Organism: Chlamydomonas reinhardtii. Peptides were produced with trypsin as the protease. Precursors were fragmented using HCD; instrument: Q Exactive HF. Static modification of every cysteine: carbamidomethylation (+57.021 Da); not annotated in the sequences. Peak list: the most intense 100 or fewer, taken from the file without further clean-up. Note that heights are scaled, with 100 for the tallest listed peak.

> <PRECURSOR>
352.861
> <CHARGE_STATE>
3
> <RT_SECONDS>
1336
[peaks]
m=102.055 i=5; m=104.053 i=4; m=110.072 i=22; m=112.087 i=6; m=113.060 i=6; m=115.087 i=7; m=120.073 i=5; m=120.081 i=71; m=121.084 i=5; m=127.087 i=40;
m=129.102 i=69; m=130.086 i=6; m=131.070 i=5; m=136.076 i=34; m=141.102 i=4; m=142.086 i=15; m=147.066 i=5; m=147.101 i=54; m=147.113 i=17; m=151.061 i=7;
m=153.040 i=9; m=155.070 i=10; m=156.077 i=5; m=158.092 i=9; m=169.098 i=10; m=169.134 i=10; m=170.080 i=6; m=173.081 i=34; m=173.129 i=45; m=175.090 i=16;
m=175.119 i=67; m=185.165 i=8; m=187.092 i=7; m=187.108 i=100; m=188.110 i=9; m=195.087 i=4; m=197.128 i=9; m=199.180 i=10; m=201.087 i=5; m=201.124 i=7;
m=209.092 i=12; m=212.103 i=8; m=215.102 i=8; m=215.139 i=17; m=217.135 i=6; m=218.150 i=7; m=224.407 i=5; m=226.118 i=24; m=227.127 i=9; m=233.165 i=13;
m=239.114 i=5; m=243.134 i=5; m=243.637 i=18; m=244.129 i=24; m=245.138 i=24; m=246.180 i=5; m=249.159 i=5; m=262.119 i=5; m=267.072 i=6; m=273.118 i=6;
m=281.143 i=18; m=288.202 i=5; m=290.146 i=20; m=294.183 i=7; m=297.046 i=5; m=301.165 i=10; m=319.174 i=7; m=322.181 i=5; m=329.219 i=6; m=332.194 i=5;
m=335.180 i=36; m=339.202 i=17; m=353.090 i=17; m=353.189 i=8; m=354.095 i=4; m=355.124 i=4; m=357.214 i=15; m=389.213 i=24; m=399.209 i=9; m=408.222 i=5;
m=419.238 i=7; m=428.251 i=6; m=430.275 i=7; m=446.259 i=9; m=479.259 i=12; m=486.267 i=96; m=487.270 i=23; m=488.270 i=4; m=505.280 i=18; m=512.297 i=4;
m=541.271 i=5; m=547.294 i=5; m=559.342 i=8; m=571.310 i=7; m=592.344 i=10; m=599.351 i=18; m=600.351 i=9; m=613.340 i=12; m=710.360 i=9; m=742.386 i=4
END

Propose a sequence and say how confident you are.
DVDKLPVDR (prob. 0.99)

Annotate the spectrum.
175.119 -> y1; 290.146 -> y2; 389.213 -> y3; 486.267 -> y4; 243.637 -> y4++; 599.351 -> y5; 215.102 -> b2; 571.310 -> b5; 158.092 -> y1-NH3; 273.118 -> y2-NH3; 187.108 -> a2; 357.214 -> internal DKL; 112.087 -> Imm-R-NH3; 188.110 -> a2 iso1; 487.270 -> y4 iso1; 488.270 -> y4 iso2; 600.351 -> y5 iso1

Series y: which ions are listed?
y1, y2, y3, y4 and y5.

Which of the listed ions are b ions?
b2 and b5.